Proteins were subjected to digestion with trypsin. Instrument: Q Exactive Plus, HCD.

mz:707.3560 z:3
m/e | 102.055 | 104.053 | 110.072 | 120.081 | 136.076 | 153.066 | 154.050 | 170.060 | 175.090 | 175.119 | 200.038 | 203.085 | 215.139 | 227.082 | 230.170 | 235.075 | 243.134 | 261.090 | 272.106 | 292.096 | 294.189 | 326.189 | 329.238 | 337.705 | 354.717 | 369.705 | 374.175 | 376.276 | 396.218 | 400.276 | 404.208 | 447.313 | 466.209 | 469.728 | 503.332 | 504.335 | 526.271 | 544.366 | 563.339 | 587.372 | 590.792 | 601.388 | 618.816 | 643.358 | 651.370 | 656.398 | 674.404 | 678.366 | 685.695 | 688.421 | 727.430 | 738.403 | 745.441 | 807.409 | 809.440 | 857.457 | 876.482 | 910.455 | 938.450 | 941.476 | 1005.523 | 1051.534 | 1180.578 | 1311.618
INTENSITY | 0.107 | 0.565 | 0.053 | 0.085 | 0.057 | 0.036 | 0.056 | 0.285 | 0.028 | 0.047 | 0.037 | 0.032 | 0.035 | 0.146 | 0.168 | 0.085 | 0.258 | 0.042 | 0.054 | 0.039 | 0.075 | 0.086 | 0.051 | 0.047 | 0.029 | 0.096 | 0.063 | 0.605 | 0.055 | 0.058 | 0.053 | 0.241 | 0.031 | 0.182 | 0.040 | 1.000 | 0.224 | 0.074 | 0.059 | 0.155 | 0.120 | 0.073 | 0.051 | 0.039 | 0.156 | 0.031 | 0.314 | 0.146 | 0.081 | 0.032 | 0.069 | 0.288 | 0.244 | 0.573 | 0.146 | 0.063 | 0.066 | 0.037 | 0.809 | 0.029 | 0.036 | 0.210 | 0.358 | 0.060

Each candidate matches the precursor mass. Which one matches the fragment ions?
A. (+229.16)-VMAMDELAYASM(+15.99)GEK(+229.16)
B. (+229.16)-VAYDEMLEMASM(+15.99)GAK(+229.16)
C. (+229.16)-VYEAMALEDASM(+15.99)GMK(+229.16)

B, that is, (+229.16)-VAYDEMLEMASM(+15.99)GAK(+229.16). Compare the matched b and y ions: 2 for A, 17 for B and 2 for C.

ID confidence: 99%
Assigned peaks: E immonium 102.055 | M immonium 104.053 | Y immonium 136.076 | int MA-28 175.090 | int MA 203.085 | int LE-28 215.139 | intact tag 230.170 | int SM(+15.99) 235.075 | int LE 243.134 | int EM 261.090 | int SM(+15.99)G 292.096 | y4-64(2+) 294.189 | y4(2+) 326.189 | b1 329.238 | y5-64(2+) 337.705 | y5(2+) 369.705 | int EML 374.175 | y1 376.276 | y6-18(2+) 396.218 | b2 400.276 | y2 447.313 | y3 504.335 | b3 563.339 | y4-64 587.372 | y4 651.370 | y5-64 674.404 | b4 678.366 | y5 738.403 | y6-64 745.441 | b5 807.409 | y6 809.440 | y7-64 876.482 | a6 910.455 | b6 938.450 | y8-64 1005.523 | b7 1051.534 | b8 1180.578 | b9 1311.618